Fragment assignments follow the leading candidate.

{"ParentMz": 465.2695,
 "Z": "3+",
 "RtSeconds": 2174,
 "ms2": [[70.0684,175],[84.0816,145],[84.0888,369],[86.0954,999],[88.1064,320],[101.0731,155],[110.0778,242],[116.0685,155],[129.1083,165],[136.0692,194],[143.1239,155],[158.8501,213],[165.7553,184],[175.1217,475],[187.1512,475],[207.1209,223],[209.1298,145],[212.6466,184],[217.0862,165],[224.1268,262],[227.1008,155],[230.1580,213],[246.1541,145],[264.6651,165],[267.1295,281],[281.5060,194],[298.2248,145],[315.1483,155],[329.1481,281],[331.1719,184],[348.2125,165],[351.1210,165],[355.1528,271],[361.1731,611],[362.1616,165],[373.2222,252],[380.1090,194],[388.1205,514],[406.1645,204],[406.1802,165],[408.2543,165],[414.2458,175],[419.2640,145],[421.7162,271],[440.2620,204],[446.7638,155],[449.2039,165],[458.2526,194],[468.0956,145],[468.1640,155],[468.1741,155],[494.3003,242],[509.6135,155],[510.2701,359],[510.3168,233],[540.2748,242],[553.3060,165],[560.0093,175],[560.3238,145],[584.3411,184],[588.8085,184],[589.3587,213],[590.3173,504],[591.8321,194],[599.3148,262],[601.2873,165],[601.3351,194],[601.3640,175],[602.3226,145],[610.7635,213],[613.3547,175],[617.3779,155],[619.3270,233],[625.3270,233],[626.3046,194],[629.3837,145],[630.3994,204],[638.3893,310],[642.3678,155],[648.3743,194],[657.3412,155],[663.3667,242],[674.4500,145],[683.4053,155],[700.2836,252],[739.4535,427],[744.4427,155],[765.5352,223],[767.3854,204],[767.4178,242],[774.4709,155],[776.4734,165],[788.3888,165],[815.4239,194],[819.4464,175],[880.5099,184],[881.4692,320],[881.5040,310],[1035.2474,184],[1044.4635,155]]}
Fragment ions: y1 +R 175.12, y3 +PT 373.22, y4 +H 510.27, y6 +EK 767.42, y7 +L 880.51, y10++ +GEL 590.32, y9-NH3++ 553.31, b11-H2O++ 601.34, Imm-K-NH3 84.08, Imm-L/I 86.10
What it could be:
#1 TIGELLEKHPTR, fairly high
PTMs: none; Molecular formula: C61H104N18O19; Calculated mass: 1392.7725 Da; Precursor mass error: +10.1 ppm; Explained intensity: 16%; Cleavages seen: 6 of 11; Organism: Mycolicibacterium smegmatis

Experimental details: In terms of species, the sample is from Mycolicibacterium smegmatis MKD8. Conditions of this sample: material: cell lysate; genotype: N-terminally truncated FtsK-HaloTag (sFtsK-HT); time: exponential phase (OD600 about 0.8); extract: HaloTag affinity pull-down, on-bead tryptic digest. The peptides come from proteins digested with trypsin. Instrument for these spectra: Synapt XS.